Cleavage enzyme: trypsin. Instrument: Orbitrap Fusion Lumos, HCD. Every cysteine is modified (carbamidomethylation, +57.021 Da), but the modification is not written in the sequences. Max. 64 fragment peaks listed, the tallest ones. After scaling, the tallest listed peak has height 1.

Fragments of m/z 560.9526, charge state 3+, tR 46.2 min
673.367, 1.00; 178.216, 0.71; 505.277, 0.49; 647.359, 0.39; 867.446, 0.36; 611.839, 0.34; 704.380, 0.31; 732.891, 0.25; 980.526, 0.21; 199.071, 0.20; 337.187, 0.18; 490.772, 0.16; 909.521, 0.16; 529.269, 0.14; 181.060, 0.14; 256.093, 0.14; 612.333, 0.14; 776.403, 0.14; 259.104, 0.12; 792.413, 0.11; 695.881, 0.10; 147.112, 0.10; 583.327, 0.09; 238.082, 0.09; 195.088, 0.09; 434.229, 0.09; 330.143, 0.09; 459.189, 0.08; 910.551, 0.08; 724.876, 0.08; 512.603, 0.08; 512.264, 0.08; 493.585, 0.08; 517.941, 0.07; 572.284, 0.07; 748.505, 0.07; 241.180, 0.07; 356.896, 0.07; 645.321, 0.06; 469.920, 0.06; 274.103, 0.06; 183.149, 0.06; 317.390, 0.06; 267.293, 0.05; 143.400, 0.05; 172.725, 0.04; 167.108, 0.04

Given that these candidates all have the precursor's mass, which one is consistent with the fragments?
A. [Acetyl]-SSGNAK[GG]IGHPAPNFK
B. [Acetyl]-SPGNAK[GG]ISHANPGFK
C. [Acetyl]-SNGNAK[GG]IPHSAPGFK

It is A, [Acetyl]-SSGNAK[GG]IGHPAPNFK. Match counts for b and y ions: 15 for A, 2 for B and 2 for C.

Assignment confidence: high, 99%
Assigned peaks:
147.112,y1
195.088,int. GH
199.071,b2-H2O
256.093,b3-H2O
259.104,int. SGN
274.103,b3
330.143,int. SGNA
337.187,y6^2+
434.229,y8^2+
459.189,b5
469.920,y12^3+
490.772,y9^2+
505.277,y4
517.941,y14^3+
611.839,y10^2+
647.359,y11^2+
673.367,y6
704.380,y12^2+
732.891,y13^2+
776.403,y14^2+
867.446,y8
980.526,y9